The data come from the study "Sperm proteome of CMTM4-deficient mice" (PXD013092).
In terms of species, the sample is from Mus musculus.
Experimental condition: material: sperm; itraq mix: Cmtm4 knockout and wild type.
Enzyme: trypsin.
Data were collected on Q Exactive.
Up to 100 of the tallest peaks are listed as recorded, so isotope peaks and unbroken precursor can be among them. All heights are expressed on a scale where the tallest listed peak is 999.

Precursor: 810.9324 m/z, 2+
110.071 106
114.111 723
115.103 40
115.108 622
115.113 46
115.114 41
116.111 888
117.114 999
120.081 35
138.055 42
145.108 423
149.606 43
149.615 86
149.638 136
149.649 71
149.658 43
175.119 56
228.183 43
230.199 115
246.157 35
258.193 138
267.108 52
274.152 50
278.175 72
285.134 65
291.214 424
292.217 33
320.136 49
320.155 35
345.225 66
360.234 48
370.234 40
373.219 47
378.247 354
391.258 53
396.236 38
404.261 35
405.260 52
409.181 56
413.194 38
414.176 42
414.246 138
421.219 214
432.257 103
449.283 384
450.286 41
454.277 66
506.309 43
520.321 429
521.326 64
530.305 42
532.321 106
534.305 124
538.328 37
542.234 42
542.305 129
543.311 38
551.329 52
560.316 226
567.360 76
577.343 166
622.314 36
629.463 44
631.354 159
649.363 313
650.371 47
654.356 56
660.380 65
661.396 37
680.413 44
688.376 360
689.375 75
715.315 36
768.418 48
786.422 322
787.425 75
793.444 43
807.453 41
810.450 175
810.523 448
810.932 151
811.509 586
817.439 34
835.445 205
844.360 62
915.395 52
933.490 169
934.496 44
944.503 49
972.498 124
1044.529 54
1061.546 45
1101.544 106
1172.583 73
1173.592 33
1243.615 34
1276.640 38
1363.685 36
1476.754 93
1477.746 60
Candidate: [+144.1021]-LSSQQFHEAASK[+144.1021]
Estimated confidence: 99%
Close rivals: none found
Modified residues: an iTRAQ 4-plex tag on the N-terminus and an iTRAQ 4-plex tag on K12 | Molecular formula: C65[13C]6H113N19[15N]2O22 | Calculated mass: 1619.8511 Da | Error: -0.5 ppm | Explained intensity: 73% | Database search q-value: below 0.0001 | From protein: MICOS complex subunit Mic25 (Chchd6, Q91VN4) | Observed mass: 1619.850 Da | Residues the ladder does not order: none
Assigned peaks: 110.07 Imm-H, 114.11 tag reporter, 115.10 tag reporter, 115.11 tag reporter, 115.11 tag reporter, 115.11 tag reporter, 116.11 tag reporter, 117.11 tag reporter, 120.08 Imm-F, 145.11 whole tag, 230.20 a1, 258.19 b1, 267.11 internal-HE, 285.13 internal-FH, 291.21 y1, 292.22 y1 13C, 345.23 b2, 360.23 y2-H2O, 378.25 y2, 404.26 a3, 409.18 internal-HEAA, 413.19 internal-QFH, 414.18 internal-FHE, 414.25 b3-H2O, 432.26 b3, 449.28 y3, 450.29 y3 13C, 520.32 y4, 521.33 y4 13C, 532.32 a4, 542.23 internal-QFHE, 542.31 b4-H2O, 543.31 b4-H2O 13C, 560.32 b4, 622.31 b10++, 631.35 y5-H2O, 649.36 y5, 650.37 y5 13C, 660.38 a5, 688.38 b5, 689.38 b5 13C, 768.42 y6-H2O, 786.42 y6, 787.43 y6 13C, 807.45 a6, 810.93 prec++, 817.44 b6-H2O, 835.45 b6, 933.49 y7, 934.50 y7 13C, 944.50 a7, 972.50 b7, 1044.53 y8-NH3, 1061.55 y8, 1101.54 b8, 1172.58 b9, 1173.59 b9 13C, 1243.62 b10, 1276.64 y10